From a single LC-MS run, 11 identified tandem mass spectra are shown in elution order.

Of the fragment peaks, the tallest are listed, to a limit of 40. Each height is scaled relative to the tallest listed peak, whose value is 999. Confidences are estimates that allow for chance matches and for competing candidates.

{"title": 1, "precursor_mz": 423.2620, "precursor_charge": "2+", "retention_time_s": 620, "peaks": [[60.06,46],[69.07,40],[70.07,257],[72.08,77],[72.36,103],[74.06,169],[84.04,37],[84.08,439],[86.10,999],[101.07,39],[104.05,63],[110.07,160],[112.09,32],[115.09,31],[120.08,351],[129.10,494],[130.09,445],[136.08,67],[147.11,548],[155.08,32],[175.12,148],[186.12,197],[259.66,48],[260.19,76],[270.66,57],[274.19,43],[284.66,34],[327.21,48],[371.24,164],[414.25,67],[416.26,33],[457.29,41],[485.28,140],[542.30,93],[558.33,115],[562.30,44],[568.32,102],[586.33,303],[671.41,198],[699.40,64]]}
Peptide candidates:
#1 RGLSATIK (prob. 0.95)
Peak identities: 74.06 imm(T); 84.08 imm(K-NH3); 86.10 imm(L/I); 112.09 imm(R-NH3); 129.10 y1-H2O+; 130.09 y1-NH3+; 147.11 y1+; 260.19 y2+; 284.66 b6-H2O++; 327.21 b3+; 414.25 parent-H2O++; 457.29 a5+; 485.28 b5+; 558.33 a6+; 568.32 b6-H2O+; 586.33 b6+; 671.41 y7-H2O+; 699.40 b7+

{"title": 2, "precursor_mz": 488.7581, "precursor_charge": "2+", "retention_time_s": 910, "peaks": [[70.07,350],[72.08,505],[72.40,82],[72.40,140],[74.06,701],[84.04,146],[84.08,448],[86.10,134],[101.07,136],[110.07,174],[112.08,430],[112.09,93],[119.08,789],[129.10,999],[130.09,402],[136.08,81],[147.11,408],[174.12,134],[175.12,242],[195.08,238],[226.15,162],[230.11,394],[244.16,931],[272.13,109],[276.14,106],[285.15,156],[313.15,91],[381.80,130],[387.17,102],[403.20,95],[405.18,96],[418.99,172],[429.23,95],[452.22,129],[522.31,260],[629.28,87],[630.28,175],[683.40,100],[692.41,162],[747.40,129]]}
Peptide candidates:
#1 TQTVM(+15.99)GVPK (prob. 0.90)
Peak identities: 70.07 imm(P); 72.08 imm(V); 74.06 a1+; 84.04 imm(Q-NH3); 84.08 imm(K-NH3); 101.07 imm(Q); 129.10 y1-H2O+; 130.09 y1-NH3+; 147.11 y1+; 226.15 y2-H2O+; 230.11 b2+; 244.16 y2+; 313.15 b3-H2O+; 403.20 int(VM(+15.99)GV); 405.18 int(TVM(+15.99)G); 429.23 y8-H2O++; 747.40 y7+

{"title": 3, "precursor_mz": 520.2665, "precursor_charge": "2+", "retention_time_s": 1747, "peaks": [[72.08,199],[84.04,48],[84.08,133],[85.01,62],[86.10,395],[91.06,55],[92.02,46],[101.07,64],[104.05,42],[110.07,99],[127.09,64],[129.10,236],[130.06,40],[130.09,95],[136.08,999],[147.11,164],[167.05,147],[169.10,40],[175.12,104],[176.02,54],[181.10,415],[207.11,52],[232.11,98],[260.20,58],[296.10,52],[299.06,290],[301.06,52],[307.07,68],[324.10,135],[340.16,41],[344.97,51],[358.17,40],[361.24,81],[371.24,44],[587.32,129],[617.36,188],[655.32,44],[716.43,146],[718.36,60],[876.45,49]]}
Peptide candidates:
#1 YC(+57.02)VGAQTLK (prob. 0.90)
Peak identities: 72.08 imm(V); 84.04 imm(Q-NH3); 84.08 imm(K-NH3); 86.10 imm(L/I); 101.07 imm(Q); 129.10 y1-H2O+; 130.09 y1-NH3+; 136.08 imm(Y); 147.11 y1+; 260.20 y2+; 296.10 a2+; 324.10 b2+; 358.17 int(GAQT); 361.24 y3+; 617.36 y6+; 716.43 y7+; 876.45 y8+

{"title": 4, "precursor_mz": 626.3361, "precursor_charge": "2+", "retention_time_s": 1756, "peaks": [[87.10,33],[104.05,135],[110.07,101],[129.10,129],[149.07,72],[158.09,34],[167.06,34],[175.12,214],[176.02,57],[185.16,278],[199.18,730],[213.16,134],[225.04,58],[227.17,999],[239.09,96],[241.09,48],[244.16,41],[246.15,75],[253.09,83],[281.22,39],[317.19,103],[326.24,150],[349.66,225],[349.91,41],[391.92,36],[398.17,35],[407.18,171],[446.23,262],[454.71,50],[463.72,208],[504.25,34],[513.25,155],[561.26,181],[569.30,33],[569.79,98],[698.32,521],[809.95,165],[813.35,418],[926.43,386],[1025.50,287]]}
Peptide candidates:
#1 ILVIDHDEAAR (prob. 0.99)
Peak identities: 110.07 imm(H); 158.09 y1-NH3+; 175.12 y1+; 185.16 int(LV-CO); 199.18 a2+; 213.16 int(LV); 227.17 b2+; 246.15 y2+; 253.09 int(DH); 317.19 y3+; 326.24 b3+; 349.66 y6++; 398.17 y7-H2O++; 407.18 y7++; 446.23 y4+; 454.71 y8-H2O++; 463.72 y8++; 504.25 y9-H2O++; 513.25 y9++; 561.26 y5+; 569.79 y10++; 698.32 y6+; 813.35 y7+; 926.43 y8+; 1025.50 y9+

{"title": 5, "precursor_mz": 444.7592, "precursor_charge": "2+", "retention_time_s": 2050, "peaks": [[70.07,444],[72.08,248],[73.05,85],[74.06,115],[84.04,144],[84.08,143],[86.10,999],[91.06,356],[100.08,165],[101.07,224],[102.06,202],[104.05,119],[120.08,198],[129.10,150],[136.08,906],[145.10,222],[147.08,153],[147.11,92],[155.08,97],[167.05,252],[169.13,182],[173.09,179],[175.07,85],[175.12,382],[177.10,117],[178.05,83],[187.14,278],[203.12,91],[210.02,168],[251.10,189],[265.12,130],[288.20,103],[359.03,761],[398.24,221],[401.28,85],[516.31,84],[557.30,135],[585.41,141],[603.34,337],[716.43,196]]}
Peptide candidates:
#1 SSEALLLR (prob. 0.85)
#2 ATLSEVIR (prob. 0.10)
Peak identities, taking the likeliest candidate: 84.04 imm(E-H2O); 86.10 imm(L/I); 102.06 imm(E); 147.08 a2+; 175.07 b2+; 175.12 y1+; 288.20 y2+; 401.28 y3+; 585.41 y5+

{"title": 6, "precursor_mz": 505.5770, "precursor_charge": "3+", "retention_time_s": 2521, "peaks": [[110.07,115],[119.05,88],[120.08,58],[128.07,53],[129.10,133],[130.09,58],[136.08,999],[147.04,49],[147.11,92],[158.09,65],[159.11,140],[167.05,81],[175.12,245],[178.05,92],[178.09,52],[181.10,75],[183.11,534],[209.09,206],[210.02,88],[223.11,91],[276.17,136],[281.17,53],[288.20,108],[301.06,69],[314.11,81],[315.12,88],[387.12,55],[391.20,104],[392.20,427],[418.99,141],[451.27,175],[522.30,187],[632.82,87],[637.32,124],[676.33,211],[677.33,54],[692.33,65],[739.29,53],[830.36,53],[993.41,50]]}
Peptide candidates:
#1 YSIRGDADDAYIR (prob. 0.99)
Peak identities: 136.08 imm(Y); 158.09 y1-NH3+; 175.12 y1+; 223.11 a2+; 288.20 y2+; 451.27 y3+; 522.30 y4+; 632.82 y11++; 637.32 y5+; 676.33 y12++; 692.33 b6+; 993.41 b9+

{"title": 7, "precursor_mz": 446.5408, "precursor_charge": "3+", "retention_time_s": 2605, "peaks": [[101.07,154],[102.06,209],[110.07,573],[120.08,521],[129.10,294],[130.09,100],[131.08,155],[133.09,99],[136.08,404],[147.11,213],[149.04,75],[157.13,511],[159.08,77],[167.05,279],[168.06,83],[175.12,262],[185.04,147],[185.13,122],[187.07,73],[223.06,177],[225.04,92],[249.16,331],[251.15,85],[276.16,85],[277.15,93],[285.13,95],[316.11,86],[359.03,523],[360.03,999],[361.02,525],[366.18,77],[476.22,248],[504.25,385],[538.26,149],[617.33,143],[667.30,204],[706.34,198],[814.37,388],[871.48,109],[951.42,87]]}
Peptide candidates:
#1 ASDIHFESFER (prob. 0.99)
Peak identities: 102.06 imm(E); 110.07 imm(H); 120.08 imm(F); 131.08 a2+; 159.08 b2+; 175.12 y1+; 366.18 int(DIH); 476.22 y7++; 538.26 y4+; 667.30 y5+; 814.37 y6+

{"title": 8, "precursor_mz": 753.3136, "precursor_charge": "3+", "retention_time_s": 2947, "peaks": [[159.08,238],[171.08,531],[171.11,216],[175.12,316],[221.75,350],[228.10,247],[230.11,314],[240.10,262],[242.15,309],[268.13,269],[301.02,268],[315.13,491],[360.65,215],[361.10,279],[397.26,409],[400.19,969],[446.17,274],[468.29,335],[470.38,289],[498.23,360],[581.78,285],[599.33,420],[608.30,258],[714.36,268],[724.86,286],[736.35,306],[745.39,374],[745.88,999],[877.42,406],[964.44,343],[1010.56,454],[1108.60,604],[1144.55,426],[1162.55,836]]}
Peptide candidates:
#1 AASTGEQMC(+57.02)C(+57.02)PTSYDMAHLK (prob. 0.90)
Peak identities: 230.11 b3+; 315.13 int(GEQ); 397.26 y3+; 468.29 y4+; 581.78 y10++; 599.33 y5+; 714.36 y6+; 877.42 y7+; 964.44 y8+; 1144.55 y10-H2O+; 1162.55 y10+

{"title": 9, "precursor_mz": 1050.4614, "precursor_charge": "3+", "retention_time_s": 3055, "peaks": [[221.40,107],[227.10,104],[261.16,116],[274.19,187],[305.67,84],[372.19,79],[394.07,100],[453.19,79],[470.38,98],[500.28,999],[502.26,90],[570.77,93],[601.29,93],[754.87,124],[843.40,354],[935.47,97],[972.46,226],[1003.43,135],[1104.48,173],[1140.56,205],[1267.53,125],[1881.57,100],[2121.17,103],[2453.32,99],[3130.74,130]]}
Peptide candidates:
#1 TAAQPSHAHAPAPAGAAEMDYTC(+57.02)PMDPEVR (prob. 0.90)
Peak identities: 227.10 int(PE); 274.19 y2+; 372.19 b4+; 500.28 y4+; 570.77 b12++; 843.40 y7+; 972.46 b10+; 1003.43 y8+; 1104.48 y9+; 1140.56 b12+; 1267.53 y10+

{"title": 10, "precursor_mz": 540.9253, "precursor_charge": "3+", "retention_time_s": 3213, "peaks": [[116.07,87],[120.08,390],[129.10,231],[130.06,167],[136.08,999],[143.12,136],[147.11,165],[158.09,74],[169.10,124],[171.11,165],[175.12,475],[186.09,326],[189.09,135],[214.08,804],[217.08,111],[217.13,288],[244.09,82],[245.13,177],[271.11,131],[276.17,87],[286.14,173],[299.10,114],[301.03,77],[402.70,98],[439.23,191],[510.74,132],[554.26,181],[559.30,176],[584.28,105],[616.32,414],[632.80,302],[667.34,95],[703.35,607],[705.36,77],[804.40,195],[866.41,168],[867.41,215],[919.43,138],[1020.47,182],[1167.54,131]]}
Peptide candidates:
#1 IGDAPFTDHIDYTR (prob. 0.99)
Peak identities: 120.08 imm(F); 136.08 imm(Y); 143.12 a2+; 158.09 y1-NH3+; 169.10 int(AP); 171.11 b2+; 175.12 y1+; 189.09 int(TD-CO); 217.08 int(TD); 217.13 int(PF-CO); 244.09 int(GDA); 245.13 int(PF); 276.17 y2+; 286.14 b3+; 402.70 y6++; 439.23 y3+; 510.74 y8++; 554.26 y4+; 584.28 y9++; 632.80 y10++; 667.34 y5+; 804.40 y6+; 919.43 y7+; 1020.47 y8+; 1167.54 y9+

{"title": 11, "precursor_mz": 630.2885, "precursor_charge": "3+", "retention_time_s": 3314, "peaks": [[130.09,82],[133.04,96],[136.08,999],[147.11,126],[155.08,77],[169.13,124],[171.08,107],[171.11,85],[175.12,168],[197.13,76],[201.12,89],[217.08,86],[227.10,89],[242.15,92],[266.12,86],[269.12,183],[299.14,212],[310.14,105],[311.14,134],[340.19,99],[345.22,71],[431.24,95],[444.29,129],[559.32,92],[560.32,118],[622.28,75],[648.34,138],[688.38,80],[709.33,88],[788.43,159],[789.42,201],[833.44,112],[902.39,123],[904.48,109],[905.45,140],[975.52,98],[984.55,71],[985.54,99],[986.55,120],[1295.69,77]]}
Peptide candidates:
#1 TDPGNPELC(+57.02)PVYDFHK (prob. 0.90)
Peak identities: 130.09 y1-NH3+; 133.04 imm(C(cam)); 136.08 imm(Y); 147.11 y1+; 217.08 b2+; 269.12 int(PGN); 340.19 int(PEL); 431.24 y3+; 709.33 y5+; 905.45 y7+

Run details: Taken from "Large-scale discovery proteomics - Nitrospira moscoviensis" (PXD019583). The sample originates from Nitrospira moscoviensis. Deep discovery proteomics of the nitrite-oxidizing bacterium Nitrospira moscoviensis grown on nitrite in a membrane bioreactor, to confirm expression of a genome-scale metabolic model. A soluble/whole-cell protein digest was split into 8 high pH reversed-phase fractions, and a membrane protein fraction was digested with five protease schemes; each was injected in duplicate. Sample conditions: run type: fraction series; strain: M-1; genome: NZ_CP011801.1; material: cells; medium: NOB mineral salts medium with nitrite; setting: membrane bioreactor, steady state; extract: soluble protein fraction, high pH reversed-phase fractionated; fraction: high pH fraction 3. The enzyme used for digestion was trypsin. Instrument of acquisition: Q Exactive.